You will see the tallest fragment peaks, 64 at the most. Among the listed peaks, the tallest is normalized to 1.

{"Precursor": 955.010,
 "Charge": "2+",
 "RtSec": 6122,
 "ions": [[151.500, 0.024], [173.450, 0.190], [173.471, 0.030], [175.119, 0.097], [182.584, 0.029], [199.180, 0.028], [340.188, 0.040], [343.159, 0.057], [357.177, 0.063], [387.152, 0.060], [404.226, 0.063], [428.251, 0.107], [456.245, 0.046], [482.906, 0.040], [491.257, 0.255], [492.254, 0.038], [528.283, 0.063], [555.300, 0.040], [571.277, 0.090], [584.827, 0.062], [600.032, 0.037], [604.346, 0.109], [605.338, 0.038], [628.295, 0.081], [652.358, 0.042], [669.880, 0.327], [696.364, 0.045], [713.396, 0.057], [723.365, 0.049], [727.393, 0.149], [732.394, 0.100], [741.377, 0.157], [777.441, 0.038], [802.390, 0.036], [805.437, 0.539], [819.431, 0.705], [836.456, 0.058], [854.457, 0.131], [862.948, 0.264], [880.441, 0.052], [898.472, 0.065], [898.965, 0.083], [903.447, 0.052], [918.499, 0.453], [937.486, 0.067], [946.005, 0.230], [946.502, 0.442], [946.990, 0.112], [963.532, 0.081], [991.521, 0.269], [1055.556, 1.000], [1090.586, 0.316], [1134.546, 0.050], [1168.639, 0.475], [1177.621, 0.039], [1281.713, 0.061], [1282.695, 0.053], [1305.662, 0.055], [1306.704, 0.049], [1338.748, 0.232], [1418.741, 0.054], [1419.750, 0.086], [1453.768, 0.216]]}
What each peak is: 175.119 [y1+] | 343.159 [internal ADGV] | 357.177 [b4+] | 387.152 [internal DGVD] | 404.226 [y3+] | 428.251 [a5+] | 456.245 [b5+] | 491.257 [y4+] | 528.283 [y9++] | 571.277 [b6+] | 584.827 [y10++] | 604.346 [y5+] | 628.295 [b7+] | 669.880 [y12++] | 723.365 [b8-H2O+] | 727.393 [y13++] | 732.394 [y6+] | 741.377 [b8+] | 805.437 [y15++] | 819.431 [y7+] | 836.456 [b9-H2O+] | 854.457 [b9+] | 862.948 [y16++] | 898.472 [y17++] | 918.499 [y8+] | 946.005 [prec-H2O++] | 946.502 [prec-NH3++] | 991.521 [b10+] | 1055.556 [y9+] | 1090.586 [b11+] | 1168.639 [y10+] | 1177.621 [b12+] | 1281.713 [y11+] | 1305.662 [b13+] | 1338.748 [y12+] | 1418.741 [b14+] | 1419.750 [b14+ iso1] | 1453.768 [y13+]
Likeliest peptide: LADGVDGLLHVSQISTQR
Est. probability: 0.99
Chemical formula: C81H137N25O28
Calculated mass: 1908.0065 Da
Explained intensity: 85%
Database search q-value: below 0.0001

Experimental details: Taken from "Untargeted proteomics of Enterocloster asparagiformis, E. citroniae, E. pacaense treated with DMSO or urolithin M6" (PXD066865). Study of urolithin metabolism by gut Enterocloster species. Cultures of E. asparagiformis, E. citroniae and E. pacaense were treated with urolithin M6 or DMSO vehicle, and untargeted proteomics was used to find proteins induced by the urolithin, leading to a 10-hydroxy urolithin dehydroxylase operon (uxd). Conditions of this sample: material: cell lysate; treatment: vehicle (DMSO); time: 4 h. Digested with trypsin. Instrument used: Orbitrap Fusion.